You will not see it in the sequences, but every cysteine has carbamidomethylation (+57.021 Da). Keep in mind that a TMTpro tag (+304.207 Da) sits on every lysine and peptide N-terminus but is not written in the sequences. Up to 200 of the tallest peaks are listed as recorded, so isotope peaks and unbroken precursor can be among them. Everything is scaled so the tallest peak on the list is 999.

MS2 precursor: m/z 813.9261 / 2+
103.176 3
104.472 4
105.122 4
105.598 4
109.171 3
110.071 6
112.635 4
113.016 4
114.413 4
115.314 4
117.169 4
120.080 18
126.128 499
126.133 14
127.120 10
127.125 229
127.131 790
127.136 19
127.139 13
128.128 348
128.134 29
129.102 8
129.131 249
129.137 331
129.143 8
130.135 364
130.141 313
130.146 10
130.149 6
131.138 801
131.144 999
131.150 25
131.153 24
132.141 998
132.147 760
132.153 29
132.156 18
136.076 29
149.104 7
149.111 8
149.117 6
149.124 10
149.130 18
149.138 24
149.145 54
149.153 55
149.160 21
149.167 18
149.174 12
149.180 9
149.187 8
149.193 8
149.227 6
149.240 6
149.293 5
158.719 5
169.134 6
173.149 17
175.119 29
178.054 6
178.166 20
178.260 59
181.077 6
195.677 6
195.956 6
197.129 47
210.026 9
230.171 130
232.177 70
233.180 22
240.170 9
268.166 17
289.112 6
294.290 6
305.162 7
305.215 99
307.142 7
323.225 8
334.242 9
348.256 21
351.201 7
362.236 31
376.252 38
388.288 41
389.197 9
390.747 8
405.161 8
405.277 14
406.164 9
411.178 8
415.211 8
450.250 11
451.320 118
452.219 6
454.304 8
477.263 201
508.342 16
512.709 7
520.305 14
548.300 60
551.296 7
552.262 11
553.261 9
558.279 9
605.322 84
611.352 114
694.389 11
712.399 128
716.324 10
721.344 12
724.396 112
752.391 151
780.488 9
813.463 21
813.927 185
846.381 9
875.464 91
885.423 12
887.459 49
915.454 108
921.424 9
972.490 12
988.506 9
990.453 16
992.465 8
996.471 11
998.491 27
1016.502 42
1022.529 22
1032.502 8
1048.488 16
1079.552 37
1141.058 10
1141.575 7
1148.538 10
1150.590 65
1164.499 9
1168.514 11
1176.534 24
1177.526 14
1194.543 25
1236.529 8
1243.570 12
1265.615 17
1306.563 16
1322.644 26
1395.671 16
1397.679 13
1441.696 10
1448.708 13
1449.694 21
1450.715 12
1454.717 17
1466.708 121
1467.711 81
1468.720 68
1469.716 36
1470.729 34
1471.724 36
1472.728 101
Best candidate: GDAGFYTCK, 99%
Modifications: only the fixed ones; Elemental formula: C60[13C]14H113N13[15N]4O21S; Calculated monoisotopic mass: 1625.8369 Da; Explained intensity: 81%; Cleavages seen: 8 of 8; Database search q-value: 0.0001; Protein's organism: Mus musculus; Precursor neutral mass: 1625.838 Da
Annotated peaks: imm(F) at 120.080, reporter at 126.128, reporter at 126.133, reporter at 127.120, reporter at 127.125, reporter at 127.131, reporter at 127.136, reporter at 127.139, reporter at 128.128, reporter at 128.134, reporter at 129.131, reporter at 129.137, reporter at 129.143, reporter at 130.135, reporter at 130.141, reporter at 130.146, reporter at 131.138, reporter at 131.144, reporter at 131.150, reporter at 132.141, reporter at 132.147, reporter at 132.153, imm(Y) at 136.076, cleaved tag at 305.215, a1 at 334.242, b1 at 362.236, y1 at 451.320, b2 at 477.263, a3 at 520.305, b3 at 548.300, b4 at 605.322, y2 at 611.352, y3-H2O at 694.389, y3 at 712.399, a5 at 724.396, b5 at 752.391, prec^2+ at 813.927, y4 at 875.464, a6 at 887.459, b6 at 915.454, a7 at 988.506, b7-H2O at 998.491, b7 at 1016.502, y5 at 1022.529, y6 at 1079.552, a8 at 1148.538, y7 at 1150.590, b8 at 1176.534, y8 at 1265.615

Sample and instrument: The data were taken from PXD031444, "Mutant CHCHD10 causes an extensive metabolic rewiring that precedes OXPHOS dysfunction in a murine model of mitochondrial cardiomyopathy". Species: Mus musculus. Digested with trypsin. The mass spectrometer used was Orbitrap Fusion Lumos, with HCD as the fragmentation method.